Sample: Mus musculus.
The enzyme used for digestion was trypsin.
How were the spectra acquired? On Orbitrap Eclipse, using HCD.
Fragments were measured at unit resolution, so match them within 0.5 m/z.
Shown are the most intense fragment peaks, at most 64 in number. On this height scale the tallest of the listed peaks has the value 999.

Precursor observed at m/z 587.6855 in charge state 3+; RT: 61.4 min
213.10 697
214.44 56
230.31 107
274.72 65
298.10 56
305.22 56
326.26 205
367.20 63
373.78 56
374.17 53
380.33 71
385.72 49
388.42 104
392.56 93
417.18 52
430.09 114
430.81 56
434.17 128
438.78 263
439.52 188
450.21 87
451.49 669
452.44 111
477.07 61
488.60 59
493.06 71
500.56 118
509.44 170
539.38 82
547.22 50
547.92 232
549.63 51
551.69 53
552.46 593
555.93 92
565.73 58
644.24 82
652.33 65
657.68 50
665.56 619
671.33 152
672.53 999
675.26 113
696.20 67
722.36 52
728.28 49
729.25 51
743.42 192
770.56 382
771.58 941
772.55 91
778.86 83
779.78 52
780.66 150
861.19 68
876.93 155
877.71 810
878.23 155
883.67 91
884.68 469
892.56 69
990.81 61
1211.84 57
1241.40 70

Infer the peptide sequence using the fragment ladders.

The precursor ion at m/z 587.6855 carries charge 3+, so its neutral mass is 1760.035 Da.

y series, C-terminal end first, starting from the mass of water plus a proton (19.018):
y1 451.49: +432.47 = K(+304.21)
y2 552.46: +100.97 = T
y3 665.56: +113.10 = L/I
y4 780.66: +115.10 = D
y5 877.71: +97.05 = P
y6 990.81: +113.10 = L/I
MH+ exceeds the last y ion by 770.23, corresponding to an unread stretch

Reading from the N-terminal end, the b series starts at a proton (1.007):
b2 509.44: +508.43 = a mass that would fit F + G, or G + M(+15.99), after taking off the terminal +304.21
b3 672.53: +163.09 = Y
b4 771.58: +99.05 = V
b5 884.68: +113.10 = L/I

So far the sequence reads [508.43 Da]YVLPDLTK(tmtpro), with masses in place of the unread parts. L = Leu or Ile.

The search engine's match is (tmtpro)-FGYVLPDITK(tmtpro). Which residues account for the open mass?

The gap of 508.43 is (tmtpro)-FG, calculated 508.297.
Total: 1760.037 Da calculated, 1760.035 Da from the precursor.

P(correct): 0.99
Fragment annotation: 451.49 = y1; 552.46 = y2; 665.56 = y3; 780.66 = y4; 877.71 = y5; 439.52 = y5(2+); 990.81 = y6; 509.44 = b2; 672.53 = b3; 771.58 = b4; 884.68 = b5; 434.17 = b5-18(2+); 772.55 = b4 M+1